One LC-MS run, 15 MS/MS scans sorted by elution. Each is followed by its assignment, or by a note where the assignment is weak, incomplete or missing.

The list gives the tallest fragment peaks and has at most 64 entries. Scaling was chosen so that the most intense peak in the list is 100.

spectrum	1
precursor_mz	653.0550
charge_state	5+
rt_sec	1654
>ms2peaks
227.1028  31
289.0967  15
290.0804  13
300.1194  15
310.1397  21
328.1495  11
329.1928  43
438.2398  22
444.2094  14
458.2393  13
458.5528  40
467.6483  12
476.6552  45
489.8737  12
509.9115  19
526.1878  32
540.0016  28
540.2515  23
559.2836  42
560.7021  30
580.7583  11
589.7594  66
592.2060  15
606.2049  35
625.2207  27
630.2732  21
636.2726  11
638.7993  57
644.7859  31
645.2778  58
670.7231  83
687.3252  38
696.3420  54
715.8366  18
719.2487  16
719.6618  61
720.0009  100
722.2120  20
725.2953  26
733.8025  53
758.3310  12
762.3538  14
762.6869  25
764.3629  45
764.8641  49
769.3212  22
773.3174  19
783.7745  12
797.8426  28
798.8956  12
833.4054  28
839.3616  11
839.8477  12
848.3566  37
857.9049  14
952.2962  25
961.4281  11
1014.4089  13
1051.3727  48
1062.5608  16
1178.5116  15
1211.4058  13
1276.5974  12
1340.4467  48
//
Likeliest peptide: C[Pyro-carbamidomethyl]SC[Carbamidomethyl]HGHTEVC[Carbamidomethyl]EPETGAC[Carbamidomethyl]QGC[Carbamidomethyl]QHHTEGPR
Estimated confidence: fair, 70%
Next best: other - speculative, 30%
Peak identities:
ion	m/z
y(3)	329.1928
y(4)	458.2393
y(5)	559.2836
y(6)	696.3420
y(7)	833.4054
y(10)	1178.5116
y(10)^2	589.7594
y(12)^2	733.8025
y(13)^2	769.3212
y(15)^2	848.3566
b(6)	722.2120
b(8)	952.2962
b(8)^2	476.6552
b(9)	1051.3727
b(9)^2	526.1878
b(10)	1211.4058
b(10)^2	606.2049
b(11)	1340.4467
b(11)^2	670.7231
b(12)^2	719.2487
b(13)^2	783.7745
y(10)-H2O^2	580.7583
y(11)-H2O^2	644.7859
y(11)-NH3^2	645.2778
y(12)-NH3^2	725.2953
y(15)-NH3^2	839.8477
b(8)-H2O^2	467.6483
internal EP	227.1028
internal C[Carbamidomethyl]Q	289.0967
internal C[Carbamidomethyl]E	290.0804
internal PET-H2O	310.1397
internal PET	328.1495

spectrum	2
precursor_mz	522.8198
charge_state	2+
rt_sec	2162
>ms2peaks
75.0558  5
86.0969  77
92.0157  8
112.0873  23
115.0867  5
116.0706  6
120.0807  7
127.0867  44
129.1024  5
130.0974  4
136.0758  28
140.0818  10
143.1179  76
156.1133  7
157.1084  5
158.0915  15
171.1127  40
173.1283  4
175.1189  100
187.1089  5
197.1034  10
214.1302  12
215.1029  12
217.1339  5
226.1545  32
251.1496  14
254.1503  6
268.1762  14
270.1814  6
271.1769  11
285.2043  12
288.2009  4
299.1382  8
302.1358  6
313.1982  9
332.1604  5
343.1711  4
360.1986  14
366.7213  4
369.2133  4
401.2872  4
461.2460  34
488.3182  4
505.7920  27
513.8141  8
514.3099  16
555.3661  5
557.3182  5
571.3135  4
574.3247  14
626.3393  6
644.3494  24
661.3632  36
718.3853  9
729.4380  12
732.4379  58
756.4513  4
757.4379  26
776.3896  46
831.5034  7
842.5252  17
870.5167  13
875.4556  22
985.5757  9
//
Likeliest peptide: [Carbamidomethyl]-RVPFSLLR
Estimated confidence: good, 85%
Next best: other - speculative, 15%
Peak identities:
ion	m/z
y(1)	175.1189
y(2)	288.2009
y(3)	401.2872
y(4)	488.3182
y(6)	732.4379
y(6)^2	366.7213
y(7)	831.5034
b(1)	214.1302
b(2)	313.1982
b(4)	557.3182
b(5)	644.3494
b(6)	757.4379
b(7)	870.5167
y(1)-H2O	157.1084
y(1)-NH3	158.0915
y(2)-NH3	271.1769
b(5)-H2O	626.3393
a(2)	285.2043
a(6)	729.4380
a(7)	842.5252
prec-H2O^2	513.8141
prec-NH3^2	514.3099
internal PFS	332.1604
Imm-L/I	86.0969
Imm-R-NH3	112.0873
Imm-F	120.0807

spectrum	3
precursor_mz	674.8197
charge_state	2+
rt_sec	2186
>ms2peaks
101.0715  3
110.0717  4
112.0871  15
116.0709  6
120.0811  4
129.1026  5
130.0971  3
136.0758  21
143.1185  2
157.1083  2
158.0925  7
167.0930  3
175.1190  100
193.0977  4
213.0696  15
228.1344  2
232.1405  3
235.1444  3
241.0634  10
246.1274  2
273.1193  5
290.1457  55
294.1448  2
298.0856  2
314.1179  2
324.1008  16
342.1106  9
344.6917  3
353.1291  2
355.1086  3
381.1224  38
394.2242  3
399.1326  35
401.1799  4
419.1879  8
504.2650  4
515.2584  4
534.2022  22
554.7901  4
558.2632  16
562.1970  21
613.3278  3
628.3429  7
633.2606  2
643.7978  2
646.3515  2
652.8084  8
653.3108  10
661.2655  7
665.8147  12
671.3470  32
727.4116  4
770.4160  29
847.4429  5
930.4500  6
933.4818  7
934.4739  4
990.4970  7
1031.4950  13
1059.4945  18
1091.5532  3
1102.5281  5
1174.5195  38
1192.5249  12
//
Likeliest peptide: C[Pyro-carbamidomethyl]PTGYVLREDR
Estimated confidence: fair, 75%
Next best: other - speculative, 25%
Peak identities:
ion	m/z
y(1)	175.1190
y(2)	290.1457
y(3)	419.1879
y(5)^2	344.6917
y(6)^2	394.2242
y(8)^2	504.2650
y(9)^2	554.7901
b(2)	241.0634
b(3)	342.1106
b(4)	399.1326
b(5)	562.1970
b(6)	661.2655
b(8)	930.4500
b(9)	1059.4945
b(10)	1174.5195
y(1)-H2O	157.1083
y(1)-NH3	158.0925
y(2)-NH3	273.1193
y(3)-H2O	401.1799
y(4)-NH3	558.2632
y(5)-NH3	671.3470
y(6)-NH3	770.4160
y(7)-NH3	933.4818
y(8)-NH3	990.4970
y(9)-NH3	1091.5532
b(3)-H2O	324.1008
b(4)-H2O	381.1224
a(2)	213.0696
a(3)	314.1179
a(5)	534.2022
a(9)	1031.4950
prec-H2O^2	665.8147
Imm-R-NH3	112.0871
Imm-Y	136.0758

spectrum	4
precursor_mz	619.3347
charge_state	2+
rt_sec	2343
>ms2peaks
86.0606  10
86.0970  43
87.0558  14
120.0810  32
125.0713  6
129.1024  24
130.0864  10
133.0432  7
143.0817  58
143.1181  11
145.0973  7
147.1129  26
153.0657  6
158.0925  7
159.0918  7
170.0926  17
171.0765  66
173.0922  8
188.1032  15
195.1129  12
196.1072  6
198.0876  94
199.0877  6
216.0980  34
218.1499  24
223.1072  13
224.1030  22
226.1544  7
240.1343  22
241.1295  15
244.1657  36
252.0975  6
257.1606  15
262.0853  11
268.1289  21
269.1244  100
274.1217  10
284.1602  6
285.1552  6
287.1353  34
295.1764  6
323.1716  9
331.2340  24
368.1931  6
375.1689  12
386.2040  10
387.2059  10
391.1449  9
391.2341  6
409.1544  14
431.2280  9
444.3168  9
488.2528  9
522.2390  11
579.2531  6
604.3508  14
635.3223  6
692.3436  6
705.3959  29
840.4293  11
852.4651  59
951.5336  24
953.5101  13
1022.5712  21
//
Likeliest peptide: [Carbamidomethyl]-GTAVFTC[Carbamidomethyl]ILAK
Estimated confidence: fair, 65%
Next best: other - speculative, 35%
Peak identities:
ion	m/z
y(1)	147.1129
y(2)	218.1499
y(3)	331.2340
y(4)	444.3168
y(5)	604.3508
y(6)	705.3959
y(7)	852.4651
y(8)	951.5336
y(9)	1022.5712
b(2)	216.0980
b(3)	287.1353
b(4)	386.2040
y(1)-H2O	129.1024
y(1)-NH3	130.0864
b(2)-H2O	198.0876
b(3)-H2O	269.1244
b(4)-H2O	368.1931
a(1)	87.0558
a(2)	188.1032
internal TA-CO	145.0973
internal TA	173.0922
internal TC[Carbamidomethyl]	262.0853
internal C[Carbamidomethyl]I	274.1217
internal TC[Carbamidomethyl]I	375.1689
internal C[Carbamidomethyl]IL	387.2059
internal FTC[Carbamidomethyl]-H2O	391.1449
internal FTC[Carbamidomethyl]	409.1544
internal TC[Carbamidomethyl]IL	488.2528
internal FTC[Carbamidomethyl]I	522.2390
Imm-L/I	86.0970
Imm-F	120.0810
Imm-C(cam)	133.0432

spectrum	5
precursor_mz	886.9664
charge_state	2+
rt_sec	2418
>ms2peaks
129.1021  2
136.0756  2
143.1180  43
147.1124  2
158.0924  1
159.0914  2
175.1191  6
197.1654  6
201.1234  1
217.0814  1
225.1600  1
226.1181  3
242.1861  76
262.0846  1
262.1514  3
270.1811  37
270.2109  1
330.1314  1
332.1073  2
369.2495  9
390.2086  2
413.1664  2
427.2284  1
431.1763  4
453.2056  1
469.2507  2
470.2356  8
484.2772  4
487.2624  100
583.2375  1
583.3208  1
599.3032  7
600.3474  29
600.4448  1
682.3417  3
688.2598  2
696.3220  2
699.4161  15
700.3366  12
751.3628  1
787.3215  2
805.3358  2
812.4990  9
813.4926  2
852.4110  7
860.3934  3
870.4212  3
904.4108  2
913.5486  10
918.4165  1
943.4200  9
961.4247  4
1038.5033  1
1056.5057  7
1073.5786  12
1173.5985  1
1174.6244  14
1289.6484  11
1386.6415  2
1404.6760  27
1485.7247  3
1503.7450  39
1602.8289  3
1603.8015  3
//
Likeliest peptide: [Carbamidomethyl]-LVVDDTC[Carbamidomethyl]TLVIPQSR
Estimated confidence: fair, 75%
Next best: other - speculative, 25%
Peak identities:
ion	m/z
y(1)	175.1191
y(2)	262.1514
y(3)	390.2086
y(4)	487.2624
y(5)	600.3474
y(6)	699.4161
y(7)	812.4990
y(8)	913.5486
y(9)	1073.5786
y(10)	1174.6244
y(11)	1289.6484
y(12)	1404.6760
y(13)	1503.7450
y(14)	1602.8289
b(2)	270.1811
b(3)	369.2495
b(4)	484.2772
b(5)	599.3032
b(8)	961.4247
y(1)-NH3	158.0924
y(4)-H2O	469.2507
y(4)-NH3	470.2356
y(5)-NH3	583.3208
y(13)-H2O	1485.7247
b(6)-H2O	682.3417
b(8)-H2O	943.4200
b(9)-H2O	1056.5057
a(1)	143.1180
a(2)	242.1861
internal DT	217.0814
internal PQ	226.1181
internal TC[Carbamidomethyl]	262.0846
internal VDD	330.1314
internal DDT	332.1073
internal VDDT	431.1763

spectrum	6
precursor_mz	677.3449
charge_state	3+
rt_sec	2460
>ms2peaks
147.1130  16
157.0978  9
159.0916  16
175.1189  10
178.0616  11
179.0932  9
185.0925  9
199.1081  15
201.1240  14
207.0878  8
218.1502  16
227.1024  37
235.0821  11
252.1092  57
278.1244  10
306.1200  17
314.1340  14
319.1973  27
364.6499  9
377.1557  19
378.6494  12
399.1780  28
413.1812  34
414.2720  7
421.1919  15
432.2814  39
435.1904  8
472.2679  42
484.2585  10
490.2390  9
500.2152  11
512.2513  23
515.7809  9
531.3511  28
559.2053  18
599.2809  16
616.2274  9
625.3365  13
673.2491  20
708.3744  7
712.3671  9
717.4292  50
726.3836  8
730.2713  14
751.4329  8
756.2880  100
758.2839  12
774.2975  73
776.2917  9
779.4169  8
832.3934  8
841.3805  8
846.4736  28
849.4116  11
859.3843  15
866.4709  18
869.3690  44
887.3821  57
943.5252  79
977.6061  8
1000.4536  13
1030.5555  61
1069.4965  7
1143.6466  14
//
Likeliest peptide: [Carbamidomethyl]-GHFC[Carbamidomethyl]GGTLISPEWVLTAK
Estimated confidence: tentative, 60%
Next best: GH[Carbamidomethyl]FC[Carbamidomethyl]GGTLISPEWVLTAK - speculative, 15%; other - speculative, 25%
Peak identities under the best match:
ion	m/z
y(1)	147.1130
y(2)	218.1502
y(3)	319.1973
y(4)	432.2814
y(5)	531.3511
y(6)	717.4292
y(7)	846.4736
y(8)	943.5252
y(8)^2	472.2679
y(9)	1030.5555
y(9)^2	515.7809
y(10)	1143.6466
b(2)	252.1092
b(3)	399.1780
b(4)	559.2053
b(5)	616.2274
b(6)	673.2491
b(7)	774.2975
b(8)	887.3821
y(2)-NH3	201.1240
y(4)-H2O	414.2720
b(7)-H2O	756.2880
b(7)-H2O^2	378.6494
b(8)-H2O	869.3690
b(8)-H2O^2	435.1904
b(10)-H2O	1069.4965
a(8)	859.3843
internal SP-CO	157.0978
internal SP	185.0925
internal PE-CO	199.1081
internal PE	227.1024
internal SPE	314.1340
internal PEW	413.1812
internal SPEW	500.2152
internal PEWV	512.2513
internal PEWVL	625.3365
internal PEWVLT	726.3836
Imm-W	159.0916

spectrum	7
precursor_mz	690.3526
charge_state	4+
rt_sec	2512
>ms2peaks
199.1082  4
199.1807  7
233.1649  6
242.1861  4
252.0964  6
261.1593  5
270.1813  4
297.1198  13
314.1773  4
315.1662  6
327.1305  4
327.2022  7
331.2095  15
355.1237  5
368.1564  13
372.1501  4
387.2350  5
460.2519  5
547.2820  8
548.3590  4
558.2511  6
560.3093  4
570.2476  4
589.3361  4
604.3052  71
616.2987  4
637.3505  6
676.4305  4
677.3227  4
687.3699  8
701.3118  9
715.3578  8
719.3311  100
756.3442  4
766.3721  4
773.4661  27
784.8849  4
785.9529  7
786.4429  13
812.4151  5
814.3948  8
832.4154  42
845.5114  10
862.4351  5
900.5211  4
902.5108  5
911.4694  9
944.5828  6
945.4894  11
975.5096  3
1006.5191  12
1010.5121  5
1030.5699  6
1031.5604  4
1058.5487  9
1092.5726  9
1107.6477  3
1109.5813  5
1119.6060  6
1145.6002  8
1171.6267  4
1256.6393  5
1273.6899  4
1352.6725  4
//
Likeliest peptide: SVQN[Deamidated]GAPTPVSGEKDVVFLIDGSEGVR
Estimated confidence: good, 85%
Next best: other - speculative, 15%
Peak identities:
ion	m/z
y(3)	331.2095
y(4)	460.2519
y(5)	547.2820
y(6)	604.3052
y(7)	719.3311
y(8)	832.4154
y(9)	945.4894
y(10)	1092.5726
b(3)	315.1662
b(6)	558.2511
b(8)	756.3442
y(3)-NH3	314.1773
y(8)-H2O	814.3948
y(12)-NH3	1273.6899
y(12)-NH3^2	637.3505
internal PT	199.1082
internal FL-CO	233.1649
internal FL	261.1593
internal QN[Deamidated]GA	372.1501

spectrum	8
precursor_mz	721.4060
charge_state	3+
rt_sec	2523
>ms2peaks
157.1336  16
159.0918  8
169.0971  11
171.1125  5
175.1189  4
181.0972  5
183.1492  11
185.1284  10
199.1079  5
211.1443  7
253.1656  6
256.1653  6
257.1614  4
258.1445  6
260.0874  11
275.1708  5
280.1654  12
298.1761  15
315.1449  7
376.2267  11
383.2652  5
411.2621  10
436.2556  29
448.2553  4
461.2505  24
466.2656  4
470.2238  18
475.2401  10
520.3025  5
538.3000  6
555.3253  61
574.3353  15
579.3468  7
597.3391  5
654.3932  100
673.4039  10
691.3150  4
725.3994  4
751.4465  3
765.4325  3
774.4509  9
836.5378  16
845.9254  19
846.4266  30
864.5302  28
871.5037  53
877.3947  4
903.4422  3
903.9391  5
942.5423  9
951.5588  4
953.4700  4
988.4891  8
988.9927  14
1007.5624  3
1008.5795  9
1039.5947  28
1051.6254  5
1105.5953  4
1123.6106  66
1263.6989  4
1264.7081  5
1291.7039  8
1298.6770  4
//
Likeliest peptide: [Carbamidomethyl]-LRLDVPISGDPAPTVIWQK
Estimated confidence: fair, 80%
Next best: other - speculative, 20%
Peak identities:
ion	m/z
y(2)	275.1708
y(3)	461.2505
y(4)	574.3353
y(5)	673.4039
y(6)	774.4509
y(7)	871.5037
y(7)^2	436.2556
y(8)	942.5423
y(9)	1039.5947
y(9)^2	520.3025
y(12)	1298.6770
b(1)	171.1125
b(4)	555.3253
b(5)	654.3932
b(6)	751.4465
b(6)^2	376.2267
b(7)	864.5302
b(8)	951.5588
b(9)	1008.5795
b(10)	1123.6106
b(12)	1291.7039
y(2)-H2O	257.1614
y(2)-NH3	258.1445
b(4)-NH3	538.3000
b(10)-H2O	1105.5953
a(7)	836.5378
a(12)	1263.6989
internal PA	169.0971
internal PT-H2O	181.0972
internal PI-CO	183.1492
internal PT	199.1079
internal PI	211.1443
internal SGD	260.0874
internal PIS-H2O	280.1654
internal PIS	298.1761
internal WQ	315.1449
internal PTVI	411.2621
internal PAPTV	466.2656
internal PISGD	470.2238
internal PAPTVI	579.3468
internal PTVIW	597.3391
internal PTVIWQ	725.3994
Imm-W	159.0918
a(12) M+1	1264.7081

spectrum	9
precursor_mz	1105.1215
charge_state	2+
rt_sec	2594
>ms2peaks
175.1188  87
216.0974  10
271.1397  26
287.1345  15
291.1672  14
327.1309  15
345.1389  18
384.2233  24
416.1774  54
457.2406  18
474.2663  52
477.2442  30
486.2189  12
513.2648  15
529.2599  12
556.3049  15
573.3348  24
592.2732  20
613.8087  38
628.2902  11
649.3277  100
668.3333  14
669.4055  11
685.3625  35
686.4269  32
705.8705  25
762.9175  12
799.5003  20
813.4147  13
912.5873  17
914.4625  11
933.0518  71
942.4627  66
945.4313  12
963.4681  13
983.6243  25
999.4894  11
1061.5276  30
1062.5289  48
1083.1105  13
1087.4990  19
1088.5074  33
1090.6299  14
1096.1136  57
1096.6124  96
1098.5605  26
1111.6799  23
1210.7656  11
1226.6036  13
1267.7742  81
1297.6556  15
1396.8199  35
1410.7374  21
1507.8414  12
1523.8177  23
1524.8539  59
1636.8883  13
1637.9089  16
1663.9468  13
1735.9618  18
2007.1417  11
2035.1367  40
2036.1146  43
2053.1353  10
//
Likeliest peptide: [Carbamidomethyl]-ASEALRQEGVQALILVGLER
Estimated confidence: fair, 75%
Next best: other - speculative, 25%
Peak identities:
ion	m/z
y(1)	175.1188
y(4)	474.2663
y(5)	573.3348
y(6)	686.4269
y(7)	799.5003
y(8)	912.5873
y(9)	983.6243
y(10)	1111.6799
y(11)	1210.7656
y(12)	1267.7742
y(13)	1396.8199
y(14)	1524.8539
y(17)^2	933.0518
b(2)	216.0974
b(3)	345.1389
b(4)	416.1774
b(5)	529.2599
b(6)	685.3625
b(7)	813.4147
b(8)	942.4627
b(9)	999.4894
b(10)	1098.5605
b(11)	1226.6036
b(11)^2	613.8087
b(12)	1297.6556
b(12)^2	649.3277
b(13)	1410.7374
b(13)^2	705.8705
b(14)	1523.8177
b(15)	1636.8883
b(16)	1735.9618
b(19)	2035.1367
y(2)-NH3	287.1345
y(4)-NH3	457.2406
y(5)-NH3	556.3049
y(14)-NH3	1507.8414
y(15)-NH3	1663.9468
b(3)-H2O	327.1309
b(6)-NH3	668.3333
a(8)	914.4625
prec-H2O^2	1096.1136
prec-NH3^2	1096.6124

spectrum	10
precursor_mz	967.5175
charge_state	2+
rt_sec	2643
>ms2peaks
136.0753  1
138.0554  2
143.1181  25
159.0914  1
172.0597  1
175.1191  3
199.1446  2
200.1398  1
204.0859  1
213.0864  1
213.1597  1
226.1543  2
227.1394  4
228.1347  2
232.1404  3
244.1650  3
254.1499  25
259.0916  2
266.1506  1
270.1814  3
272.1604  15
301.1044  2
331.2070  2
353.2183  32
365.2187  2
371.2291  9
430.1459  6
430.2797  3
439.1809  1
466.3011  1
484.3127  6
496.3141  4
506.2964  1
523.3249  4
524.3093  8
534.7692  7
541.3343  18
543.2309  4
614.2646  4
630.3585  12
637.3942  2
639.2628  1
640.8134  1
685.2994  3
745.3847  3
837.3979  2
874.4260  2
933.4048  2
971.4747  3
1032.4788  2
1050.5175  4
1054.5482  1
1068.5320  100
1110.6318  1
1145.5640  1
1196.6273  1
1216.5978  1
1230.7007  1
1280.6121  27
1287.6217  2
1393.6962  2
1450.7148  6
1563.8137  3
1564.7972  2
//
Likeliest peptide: [Carbamidomethyl]-LTVLGLPDPPEDAEVVGR
Estimated confidence: tentative, 55%
Next best: other - tentative, 45%
Peak identities:
ion	m/z
y(1)	175.1191
y(2)	232.1404
y(3)	331.2070
y(4)	430.2797
y(6)	630.3585
y(7)	745.3847
y(8)	874.4260
y(9)	971.4747
y(10)	1068.5320
y(10)^2	534.7692
y(12)	1280.6121
y(12)^2	640.8134
y(13)	1393.6962
y(14)	1450.7148
y(15)	1563.8137
b(2)	272.1604
b(3)	371.2291
b(4)	484.3127
b(5)	541.3343
y(10)-H2O	1050.5175
b(2)-H2O	254.1499
b(3)-H2O	353.2183
b(4)-H2O	466.3011
b(5)-H2O	523.3249
a(1)	143.1181
a(2)	244.1650
internal VV	199.1446
internal PD	213.0864
internal VL	213.1597
internal VLG	270.1814
internal DPPE	439.1809
internal PPEDAE	639.2628

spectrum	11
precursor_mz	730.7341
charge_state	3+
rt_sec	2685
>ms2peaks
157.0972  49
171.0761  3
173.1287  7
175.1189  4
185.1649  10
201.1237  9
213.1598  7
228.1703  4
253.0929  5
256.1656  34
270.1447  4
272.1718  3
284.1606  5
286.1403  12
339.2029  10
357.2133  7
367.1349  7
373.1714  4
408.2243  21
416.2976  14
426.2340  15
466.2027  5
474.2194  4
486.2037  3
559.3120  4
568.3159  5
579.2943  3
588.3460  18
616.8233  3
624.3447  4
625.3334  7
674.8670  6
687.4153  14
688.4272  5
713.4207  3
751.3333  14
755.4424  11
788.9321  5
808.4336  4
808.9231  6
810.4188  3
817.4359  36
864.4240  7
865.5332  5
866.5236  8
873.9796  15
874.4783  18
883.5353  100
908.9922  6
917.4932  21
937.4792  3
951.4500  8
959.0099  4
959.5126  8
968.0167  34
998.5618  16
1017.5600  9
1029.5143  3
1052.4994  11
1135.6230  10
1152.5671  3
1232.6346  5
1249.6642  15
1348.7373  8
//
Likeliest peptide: [Carbamyl]-LVTSIGDIVNHDPVVGDRLK
Estimated confidence: good, 90%
Peak identities:
ion	m/z
y(3)	416.2976
y(5)	588.3460
y(6)	687.4153
y(8)	883.5353
y(9)	998.5618
y(10)	1135.6230
y(10)^2	568.3159
y(11)	1249.6642
y(11)^2	625.3334
y(12)	1348.7373
y(12)^2	674.8670
y(14)^2	788.9321
y(15)^2	817.4359
y(16)^2	873.9796
y(17)^2	917.4932
y(18)^2	968.0167
y(19)^2	1017.5600
b(1)	157.0972
b(2)	256.1656
b(3)	357.2133
y(8)-H2O	865.5332
y(10)-H2O^2	559.3120
y(11)-NH3	1232.6346
y(11)-NH3^2	616.8233
y(15)-H2O^2	808.4336
y(15)-NH3^2	808.9231
y(18)-H2O^2	959.0099
y(18)-NH3^2	959.5126
b(3)-H2O	339.2029
b(4)-H2O	426.2340
a(2)	228.1703
internal VT-CO	173.1287
internal IV-CO	185.1649
internal VT	201.1237
internal IV	213.1598
internal HD	253.0929
internal IGD	286.1403
internal NHD	367.1349
internal SIGD	373.1714
internal VNHD	466.2027
internal PVVGDR	624.3447
y(16)^2 M+1	874.4783

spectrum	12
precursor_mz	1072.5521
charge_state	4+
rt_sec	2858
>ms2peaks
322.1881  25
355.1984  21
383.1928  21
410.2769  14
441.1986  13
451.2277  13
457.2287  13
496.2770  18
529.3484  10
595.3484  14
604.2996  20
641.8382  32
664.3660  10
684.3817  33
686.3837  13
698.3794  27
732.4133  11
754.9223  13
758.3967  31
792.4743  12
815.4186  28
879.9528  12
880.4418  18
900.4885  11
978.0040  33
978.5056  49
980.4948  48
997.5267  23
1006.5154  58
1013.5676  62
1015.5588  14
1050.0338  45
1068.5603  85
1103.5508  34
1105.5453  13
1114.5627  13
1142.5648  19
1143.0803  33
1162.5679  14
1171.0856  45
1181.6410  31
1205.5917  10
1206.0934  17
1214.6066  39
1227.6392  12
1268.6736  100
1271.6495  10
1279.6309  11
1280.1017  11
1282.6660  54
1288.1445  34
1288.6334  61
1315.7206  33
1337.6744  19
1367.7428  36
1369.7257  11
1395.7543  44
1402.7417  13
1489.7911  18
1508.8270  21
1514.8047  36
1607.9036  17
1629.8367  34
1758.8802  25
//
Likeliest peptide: not identified

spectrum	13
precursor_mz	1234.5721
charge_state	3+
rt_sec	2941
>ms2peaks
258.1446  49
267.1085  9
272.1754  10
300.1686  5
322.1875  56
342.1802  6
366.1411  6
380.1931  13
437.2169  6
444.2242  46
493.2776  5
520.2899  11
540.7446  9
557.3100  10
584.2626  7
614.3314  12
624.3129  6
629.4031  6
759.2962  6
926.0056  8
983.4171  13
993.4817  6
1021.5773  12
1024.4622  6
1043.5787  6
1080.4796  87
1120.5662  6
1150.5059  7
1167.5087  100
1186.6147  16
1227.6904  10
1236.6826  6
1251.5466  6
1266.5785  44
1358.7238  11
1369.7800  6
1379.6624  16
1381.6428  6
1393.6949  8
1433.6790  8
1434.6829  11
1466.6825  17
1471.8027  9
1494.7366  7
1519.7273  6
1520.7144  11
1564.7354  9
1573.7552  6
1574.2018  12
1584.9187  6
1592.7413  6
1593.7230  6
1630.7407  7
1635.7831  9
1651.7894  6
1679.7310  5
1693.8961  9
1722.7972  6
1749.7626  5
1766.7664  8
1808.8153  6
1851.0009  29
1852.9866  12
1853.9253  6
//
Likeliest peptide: [Carbamidomethyl]-SLWIGYSFLMHTAAGDEGGGQSLVSPGSC[Carbamidomethyl]LEDFR
Estimated confidence: speculative, 35%
Next best: other - fair, 65%
Peak identities:
ion	m/z
y(2)	322.1875
y(3)	437.2169
y(8)	983.4171
y(9)	1080.4796
y(9)^2	540.7446
y(10)	1167.5087
y(10)^2	584.2626
y(11)	1266.5785
y(12)	1379.6624
y(13)	1466.6825
y(15)	1651.7894
y(32)^2	1722.7972
b(2)	258.1446
b(3)	444.2242
b(4)	557.3100
b(5)	614.3314
b(13)	1564.7354
b(14)	1635.7831
y(10)-NH3	1150.5059
b(8)-H2O	993.4817
internal LW-CO	272.1754
internal LW	300.1686

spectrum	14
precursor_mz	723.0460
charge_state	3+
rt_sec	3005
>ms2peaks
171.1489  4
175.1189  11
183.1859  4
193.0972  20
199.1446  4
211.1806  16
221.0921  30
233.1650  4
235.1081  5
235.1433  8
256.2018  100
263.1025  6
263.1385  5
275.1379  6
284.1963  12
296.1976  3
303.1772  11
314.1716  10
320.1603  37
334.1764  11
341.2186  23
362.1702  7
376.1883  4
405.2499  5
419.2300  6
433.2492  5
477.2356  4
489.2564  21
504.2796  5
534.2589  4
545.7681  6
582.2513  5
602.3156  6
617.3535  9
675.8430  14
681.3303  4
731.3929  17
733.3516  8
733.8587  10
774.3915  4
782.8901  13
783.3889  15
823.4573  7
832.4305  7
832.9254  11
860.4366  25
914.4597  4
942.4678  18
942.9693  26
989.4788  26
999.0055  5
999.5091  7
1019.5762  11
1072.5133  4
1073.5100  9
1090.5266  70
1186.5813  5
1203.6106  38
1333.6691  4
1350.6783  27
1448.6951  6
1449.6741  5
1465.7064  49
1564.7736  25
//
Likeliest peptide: [Carbamidomethyl]-IIGYVVDFLTEENKWQR
Estimated confidence: fair, 80%
Next best: other - speculative, 20%
Peak identities:
ion	m/z
y(1)	175.1189
y(2)	303.1772
y(3)	489.2564
y(4)	617.3535
y(5)	731.3929
y(6)	860.4366
y(7)	989.4788
y(8)	1090.5266
y(8)^2	545.7681
y(9)	1203.6106
y(10)	1350.6783
y(10)^2	675.8430
y(11)	1465.7064
y(11)^2	733.3516
y(12)	1564.7736
y(12)^2	782.8901
y(13)^2	832.4305
y(15)^2	942.4678
y(16)^2	999.0055
b(2)	284.1963
b(3)	341.2186
b(4)	504.2796
y(8)-H2O	1072.5133
y(8)-NH3	1073.5100
y(9)-NH3	1186.5813
a(2)	256.2018
internal VV-CO	171.1489
internal GY-CO	193.0972
internal VV	199.1446
internal GY	221.0921
internal DF-CO	235.1081
internal YV-CO	235.1433
internal DF	263.1025
internal YV	263.1385
internal VVD	314.1716
internal GYV	320.1603
internal IGY	334.1764
internal VDF	362.1702
internal DFL	376.1883
internal GYVV	419.2300
internal YVVD	477.2356
y(11)^2 M+1	733.8587
y(12)^2 M+1	783.3889
y(13)^2 M+1	832.9254
y(15)^2 M+1	942.9693
y(16)^2 M+1	999.5091

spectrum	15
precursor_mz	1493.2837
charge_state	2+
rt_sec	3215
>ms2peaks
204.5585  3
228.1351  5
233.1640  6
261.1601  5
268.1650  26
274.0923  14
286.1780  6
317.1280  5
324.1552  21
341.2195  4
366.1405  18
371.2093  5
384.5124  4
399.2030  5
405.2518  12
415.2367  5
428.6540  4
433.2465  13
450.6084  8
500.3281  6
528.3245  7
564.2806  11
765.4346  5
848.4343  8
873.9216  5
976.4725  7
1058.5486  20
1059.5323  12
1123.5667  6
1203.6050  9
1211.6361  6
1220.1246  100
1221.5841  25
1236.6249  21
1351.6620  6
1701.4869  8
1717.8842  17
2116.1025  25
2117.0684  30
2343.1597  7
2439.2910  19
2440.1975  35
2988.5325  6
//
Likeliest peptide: ATLFLPPEPGPFPGIVDLFGAGGGLPEYR as its M+1 isotope
Estimated confidence: good, 90%
Peak identities:
ion	m/z
y(4)	564.2806
y(8)	848.4343
y(10)	976.4725
y(11)	1123.5667
y(12)	1236.6249
y(13)	1351.6620
y(17)	1717.8842
y(21)	2116.1025
y(21)^2	1058.5486
y(24)^2	1220.1246
b(3)	286.1780
b(4)	433.2465
b(3)-H2O	268.1650
b(4)-H2O	415.2367
b(5)-H2O	528.3245
a(4)	405.2518
internal GGL	228.1351
internal LF-CO	233.1640
internal LF	261.1601
internal PPE	324.1552
internal PGPF	399.2030

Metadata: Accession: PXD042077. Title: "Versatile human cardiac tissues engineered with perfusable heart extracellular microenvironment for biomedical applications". Organism(s): Sus scrofa domesticus. Experimental condition: material: decellularized heart extracellular matrix hydrogel. Enzyme used for proteolysis: trypsin. MS/MS on Q Exactive HF, fragmentation by HCD.